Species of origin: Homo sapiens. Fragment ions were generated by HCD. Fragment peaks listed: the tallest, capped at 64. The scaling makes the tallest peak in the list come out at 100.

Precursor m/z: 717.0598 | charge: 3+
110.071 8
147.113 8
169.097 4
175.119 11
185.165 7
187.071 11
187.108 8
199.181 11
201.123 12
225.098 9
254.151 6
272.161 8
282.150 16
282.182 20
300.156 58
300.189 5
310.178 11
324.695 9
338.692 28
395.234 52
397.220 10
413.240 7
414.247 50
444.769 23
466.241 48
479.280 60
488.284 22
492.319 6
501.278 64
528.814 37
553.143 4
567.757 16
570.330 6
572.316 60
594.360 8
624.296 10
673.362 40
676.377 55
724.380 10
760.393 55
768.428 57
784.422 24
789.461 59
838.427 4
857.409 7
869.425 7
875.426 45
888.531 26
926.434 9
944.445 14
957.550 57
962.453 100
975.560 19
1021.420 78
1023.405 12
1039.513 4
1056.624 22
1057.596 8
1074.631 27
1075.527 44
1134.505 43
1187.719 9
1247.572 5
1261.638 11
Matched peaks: y1 +R = 175.119; y4 +PAA = 414.247; y5 +S = 501.278; y6 +A = 572.316; y7 +T = 673.362; y8 +S = 760.393; y9 +D = 875.426; y10 +S = 962.453; y13 +SVL = 1261.638; b2 +HS = 225.098; b4 +LQ = 466.241; b5^2+ +P = 282.150; b6 +L = 676.377; b6^2+ = 338.692; b7 +L = 789.461; b7^2+ = 395.234; b8 +V = 888.531; b8^2+ = 444.769; b9 +S = 975.560; b9^2+ = 488.284; b10 +V = 1074.631; b11 +L = 1187.719; b11^2+ = 594.360; y4-17 = 397.220; y9-18 = 857.409; y10-18 = 944.445; b9-18 = 957.550; b9-18^2+ = 479.280; b10-18 = 1056.624; b10-17 = 1057.596; b10-18^2+ = 528.814; int(PA) = 169.097; int(VS) = 187.108; int(SL) = 201.123; int(LVS-18) = 282.182; int(LVS) = 300.189; Imm-H = 110.071
Assignment: HSLQPLLVSVLSDSTASPAAR
Probability: 99%
Mods: none; Precursor error: +1.7 ppm; Matched intensity: 70%; Cleavages seen: 16 of 20; Protein: Interferon-related developmental regulator 2 (IFRD2, Q12894); Location: 160-180; Taxon: Homo sapiens; Neutral mass: 2148.158 Da